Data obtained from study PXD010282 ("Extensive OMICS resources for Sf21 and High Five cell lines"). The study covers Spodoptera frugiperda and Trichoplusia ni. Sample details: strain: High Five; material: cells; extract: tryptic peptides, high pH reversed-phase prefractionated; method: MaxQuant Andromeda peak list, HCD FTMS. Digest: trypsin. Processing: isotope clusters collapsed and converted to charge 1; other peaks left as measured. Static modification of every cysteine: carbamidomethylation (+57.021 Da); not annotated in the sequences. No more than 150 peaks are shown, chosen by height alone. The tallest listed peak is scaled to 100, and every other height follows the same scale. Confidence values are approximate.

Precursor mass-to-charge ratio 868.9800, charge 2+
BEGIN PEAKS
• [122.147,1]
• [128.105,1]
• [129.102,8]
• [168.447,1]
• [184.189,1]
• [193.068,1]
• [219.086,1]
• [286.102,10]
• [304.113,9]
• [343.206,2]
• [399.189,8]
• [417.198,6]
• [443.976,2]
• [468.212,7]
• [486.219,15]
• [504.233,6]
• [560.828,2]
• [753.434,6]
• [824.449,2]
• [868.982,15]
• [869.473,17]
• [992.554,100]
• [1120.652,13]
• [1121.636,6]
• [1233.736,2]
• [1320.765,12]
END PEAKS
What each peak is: 343.21 [y3], 753.43 [y7], 992.55 [y10], 1120.65 [y11], 560.83 [y11^2], 1233.74 [y12], 1320.77 [y13], 304.11 [b3], 417.20 [b4], 504.23 [b5], 286.10 [b3-H2O], 399.19 [b4-H2O], 486.22 [b5-H2O], 868.98 [prec^2]
Putative IDs:
1) [Formyl]-SSTISLKPAAPLAEAPR	90%
Molecular formula: C76H129N21O25; Calculated mass: 1735.9468 Da; Explained intensity: 81%; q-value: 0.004; Species: Trichoplusia ni; Measured neutral mass: 1735.945 Da; Residues whose order the peaks leave open: S1-T3, P8-A10, P11-E14, A15-R17